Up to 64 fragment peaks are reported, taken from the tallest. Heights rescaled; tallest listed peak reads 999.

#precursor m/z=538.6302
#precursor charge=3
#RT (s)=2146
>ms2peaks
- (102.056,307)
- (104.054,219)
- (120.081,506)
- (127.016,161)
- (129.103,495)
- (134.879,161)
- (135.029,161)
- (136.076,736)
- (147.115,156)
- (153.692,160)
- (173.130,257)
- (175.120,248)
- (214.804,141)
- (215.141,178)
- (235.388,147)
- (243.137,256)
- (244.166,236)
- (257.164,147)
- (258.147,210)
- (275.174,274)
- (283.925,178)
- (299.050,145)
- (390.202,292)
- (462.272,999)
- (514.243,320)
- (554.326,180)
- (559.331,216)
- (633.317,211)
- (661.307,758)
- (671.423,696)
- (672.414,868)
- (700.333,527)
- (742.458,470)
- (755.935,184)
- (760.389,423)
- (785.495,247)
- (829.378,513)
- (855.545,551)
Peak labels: y1 (147.12) | y2 (275.17) | y3 (390.20) | y5 (700.33) | y6 (829.38) | b4 (462.27) | b5 (559.33) | b6 (672.41) | b7 (785.50) | y1-H2O (129.10) | y2-H2O (257.16) | y2-NH3 (258.15) | internal-LE-CO (215.14) | internal-LE (243.14) | imm. E (102.06) | imm. F (120.08) | imm. Y (136.08)
Shortlist:
* KYAVPLLEYFDQK: very high
Chemical formula: C78H116N16O21
Calculated monoisotopic mass: 1612.8501 Da
Precursor error: +11.6 ppm
Matched intensity: 54%
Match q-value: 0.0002
Protein: Selenocysteine-specific elongation factor (DEACI_0437, A0A8S0W1S3)

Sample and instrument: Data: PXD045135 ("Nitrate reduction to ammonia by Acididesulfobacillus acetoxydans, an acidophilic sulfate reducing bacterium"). Biological source: Acididesulfobacillus acetoxydans. Protease used: trypsin. These are HCD spectra acquired on Orbitrap Exploris 480.